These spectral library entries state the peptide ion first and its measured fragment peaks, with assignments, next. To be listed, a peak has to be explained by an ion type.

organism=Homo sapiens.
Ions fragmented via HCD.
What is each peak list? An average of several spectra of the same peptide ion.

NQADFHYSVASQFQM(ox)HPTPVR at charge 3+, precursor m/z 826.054
  (101.071 71) = imm. Q
  (110.072 246) = imm. H
  (120.080 119) = imm. F
  (136.075 72) = imm. Y
  (175.119 315) = y1
  (226.083 195) = b2-NH3
  (243.109 440) = b2
  (314.147 133) = b3
  (353.704 105) = y6++
  (371.241 264) = y3
  (429.173 159) = b4
  (564.786 69) = y9++
  (569.342 1000) = y5
  (685.307 83) = a6
  (706.401 308) = y6
  (707.850 70) = y12++
  (713.301 165) = b6
  (745.354 81) = y19+++
  (768.901 76) = y14-CH4SO++
  (789.438 124) = y7-CH4SO
  (800.900 149) = y14++
  (804.723 442) = precursor-CH4SO+++
  (820.050 91) = precursor-H2O+++
  (820.380 315) = precursor-NH3+++
  (850.435 119) = y15-CH4SO++
  (853.438 142) = y7
  (876.365 116) = b7
  (882.431 236) = y15++
  (917.497 77) = y8-CH4SO
  (918.963 92) = y16-CH4SO++
  (950.963 144) = y16++
  (951.464 219) = y16++ isotope
  (981.490 190) = y8
  (1024.497 90) = y17++
  (1082.007 100) = y18++
  (1085.528 101) = y19-CH4SO++
  (1117.527 156) = y19++
  (1118.029 242) = y19++ isotope
  (1128.566 75) = y9
How sure: very high

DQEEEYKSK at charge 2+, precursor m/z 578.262
  (84.045 300) = imm. E-H2O
  (84.081 386) = imm. K-NH3
  (88.040 347) = a1
  (101.072 115) = imm. Q
  (102.056 283) = imm. E
  (129.103 1000) = y1-H2O
  (130.087 117) = y1-NH3
  (136.076 576) = imm. Y
  (147.113 238) = y1
  (216.099 83) = a2
  (216.135 134) = y2-H2O
  (226.083 244) = b2-H2O
  (227.066 472) = b2-NH3
  (234.145 553) = y2
  (241.082 227) = int(EE-H2O)
  (244.093 985) = b2
  (259.093 132) = int(EE)
  (292.166 221) = int(YK)
  (356.111 51) = b3-NH3
  (362.239 254) = y3
  (370.126 76) = int(EEE-H2O)
  (373.137 173) = b3
  (388.135 107) = int(EEE)
  (447.714 49) = y7-H2O++
  (511.743 114) = y8-H2O++
  (512.238 263) = y8-NH3++
  (525.303 288) = y4
  (636.332 44) = y5-H2O
  (654.343 216) = y5
  (765.377 87) = y6-H2O
  (783.385 348) = y6
  (894.420 118) = y7-H2O
  (895.412 32) = y7-NH3
  (912.426 494) = y7
How sure: very high

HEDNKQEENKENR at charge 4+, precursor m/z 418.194
  (158.093 115) = y1-NH3
  (175.119 557) = y1
  (239.114 226) = a2
  (249.099 181) = b2-H2O
  (265.140 82) = y4-NH3++
  (267.109 587) = b2
  (272.136 231) = y2-NH3
  (273.654 111) = y4++
  (289.162 1000) = y2
  (303.635 77) = b5-H2O++
  (304.128 318) = b5-NH3++
  (322.161 71) = y5-NH3++
  (330.675 230) = y5++
  (364.125 532) = b3-H2O
  (367.665 117) = b6-H2O++
  (368.157 193) = b6-NH3++
  (376.669 95) = b6++
  (382.136 740) = b3
  (386.190 141) = y6-H2O++
  (400.193 274) = y3-H2O
  (401.178 149) = y3-NH3
  (413.937 410) = precursor-NH3++++
  (414.188 306) = precursor-NH3++++ isotope
  (430.211 228) = y10+++
  (450.712 277) = y7-H2O++
  (459.717 155) = y7++
  (496.179 285) = b4
  (514.742 328) = y8-H2O++
  (515.236 551) = y8-NH3++
  (523.747 103) = y8++
  (546.300 250) = y4
  (624.275 164) = b5
  (660.344 173) = y5
  (789.384 119) = y6
How sure: very high